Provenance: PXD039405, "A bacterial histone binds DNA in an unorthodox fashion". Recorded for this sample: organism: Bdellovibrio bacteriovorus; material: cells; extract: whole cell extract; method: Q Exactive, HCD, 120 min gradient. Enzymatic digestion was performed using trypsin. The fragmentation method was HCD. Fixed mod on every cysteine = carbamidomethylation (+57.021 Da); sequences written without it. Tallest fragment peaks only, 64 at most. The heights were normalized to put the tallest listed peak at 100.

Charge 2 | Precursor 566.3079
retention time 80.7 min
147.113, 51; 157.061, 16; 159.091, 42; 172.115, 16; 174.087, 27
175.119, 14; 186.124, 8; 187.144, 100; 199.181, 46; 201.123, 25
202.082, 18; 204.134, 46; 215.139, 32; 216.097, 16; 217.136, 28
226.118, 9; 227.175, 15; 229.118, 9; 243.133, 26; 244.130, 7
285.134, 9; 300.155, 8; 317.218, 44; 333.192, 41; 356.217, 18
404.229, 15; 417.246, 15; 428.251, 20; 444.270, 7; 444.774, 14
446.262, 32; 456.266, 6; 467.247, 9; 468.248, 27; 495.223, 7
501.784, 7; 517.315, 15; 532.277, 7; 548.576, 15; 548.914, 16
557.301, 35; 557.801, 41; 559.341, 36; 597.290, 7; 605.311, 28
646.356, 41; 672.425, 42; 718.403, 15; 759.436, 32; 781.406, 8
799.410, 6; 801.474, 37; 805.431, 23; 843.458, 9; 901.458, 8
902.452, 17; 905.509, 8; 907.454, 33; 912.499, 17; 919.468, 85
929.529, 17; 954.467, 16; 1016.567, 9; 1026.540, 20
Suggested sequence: EDKIELAWK [very strong]
PTMs: none
Monoisotopic mass: 1130.5972 Da
Mass error: +3.6 ppm
Intensity explained: 27%
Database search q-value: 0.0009
Source protein: Putative actin-binding protein (Bd0697, Q6MPZ1)
Protein positions: 62-70
Measured neutral mass: 1130.601 Da
Order not shown by the fragments: none
Identified fragments:
147.11 y1+
159.09 Imm-W
557.80 precursor-H2O++ 13C
333.19 y2+
646.36 y5+
557.30 precursor-H2O++
759.44 y6+
468.25 b4-H2O+
356.22 int(IEL)
404.23 y3+
517.32 y4+
781.41 b7-H2O+
501.78 y8++
444.27 y7++
597.29 b5-H2O+
799.41 b7+
Likely co-fragmented peptide: NSQELIELGK [z=2] - b2+ 202.08, y2+ 204.13, y3+ 317.22, y4+ 446.26, y5+ 559.34, y6+ 672.43, y7+ 801.47, y8+ 929.53, y9+ 1016.57